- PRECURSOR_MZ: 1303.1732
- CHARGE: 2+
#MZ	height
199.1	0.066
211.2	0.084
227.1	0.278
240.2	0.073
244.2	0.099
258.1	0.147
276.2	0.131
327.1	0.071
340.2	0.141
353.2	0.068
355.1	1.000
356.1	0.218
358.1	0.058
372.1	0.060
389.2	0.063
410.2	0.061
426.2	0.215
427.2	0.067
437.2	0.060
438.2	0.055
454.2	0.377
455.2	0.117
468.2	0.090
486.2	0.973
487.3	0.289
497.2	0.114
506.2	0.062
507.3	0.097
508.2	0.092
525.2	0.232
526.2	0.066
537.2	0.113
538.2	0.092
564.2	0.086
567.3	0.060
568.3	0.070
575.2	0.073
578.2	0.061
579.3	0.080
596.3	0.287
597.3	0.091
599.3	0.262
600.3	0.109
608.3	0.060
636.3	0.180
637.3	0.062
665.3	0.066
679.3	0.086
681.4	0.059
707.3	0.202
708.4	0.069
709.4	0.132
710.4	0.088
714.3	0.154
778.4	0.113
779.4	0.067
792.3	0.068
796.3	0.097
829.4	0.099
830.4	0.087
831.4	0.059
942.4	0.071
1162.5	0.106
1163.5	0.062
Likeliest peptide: SLPEQVAAIYSGINGYLDDIPLEK [probable]
PTMs: none
Theoretical neutral mass: 2604.3323 Da
Explained intensity: 39%
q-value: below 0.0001
Source protein: ATP synthase subunit alpha (atpA, Q112Z6)
Neutral mass: 2604.332 Da
Marked peaks:
- 276.2: y_2
- 389.2: y_3
- 486.2: y_4
- 599.3: y_5
- 714.3: y_6
- 829.4: y_7
- 942.4: y_8
- 1162.5: y_10
- 427.2: b_4
- 796.3: b_8
- 258.1: y_2-H2O
- 372.1: y_3-NH3
- 468.2: y_4-H2O
- 410.2: b_4-NH3
- 537.2: b_5-H2O
- 636.3: b_6-H2O
- 707.3: b_7-H2O
- 778.4: b_8-H2O
- 487.3: y_4 iso1
- 600.3: y_5 iso1
- 1163.5: y_10 iso1

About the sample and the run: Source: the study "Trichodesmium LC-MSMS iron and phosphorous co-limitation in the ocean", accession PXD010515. The biological material was derived from Trichodesmium erythraeum IMS101. Experimental condition: strain: IMS101. Enzyme used for proteolysis: trypsin. Spectrometer: Orbitrap Fusion. Fragments were measured at unit resolution, so match them within 0.5 m/z.